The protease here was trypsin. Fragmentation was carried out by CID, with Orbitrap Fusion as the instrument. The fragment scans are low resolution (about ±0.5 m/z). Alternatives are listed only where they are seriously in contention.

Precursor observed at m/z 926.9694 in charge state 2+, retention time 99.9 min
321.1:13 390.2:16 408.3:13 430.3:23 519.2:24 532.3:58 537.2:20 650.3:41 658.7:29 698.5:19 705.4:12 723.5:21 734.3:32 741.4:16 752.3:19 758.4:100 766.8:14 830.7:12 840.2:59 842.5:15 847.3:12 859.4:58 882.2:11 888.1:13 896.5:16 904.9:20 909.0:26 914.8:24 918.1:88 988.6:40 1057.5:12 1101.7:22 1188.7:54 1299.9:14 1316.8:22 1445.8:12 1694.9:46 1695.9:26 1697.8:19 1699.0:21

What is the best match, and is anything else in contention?
(+42.01)-MFSEQSLETPEK(+229.16)R (confidence 99%)

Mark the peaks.
321.1,b2
390.2,b3-H2O
408.3,b3
519.2,b4-H2O
532.3,y2
537.2,b4
723.5,y10++
734.3,b6-H2O
741.4,y4-NH3
752.3,b6
758.4,y4
766.8,y11++
840.2,b12++ or y12++
842.5,y5-NH3
847.3,b7-H2O
859.4,y5
918.1,p-H2O++
988.6,y6
1101.7,y7
1188.7,y8
1316.8,y9
1445.8,y10

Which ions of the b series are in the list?
b2, b3, b4 and b6.

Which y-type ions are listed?
y2, y4, y5, y6, y7, y8, y9, y10 and y11.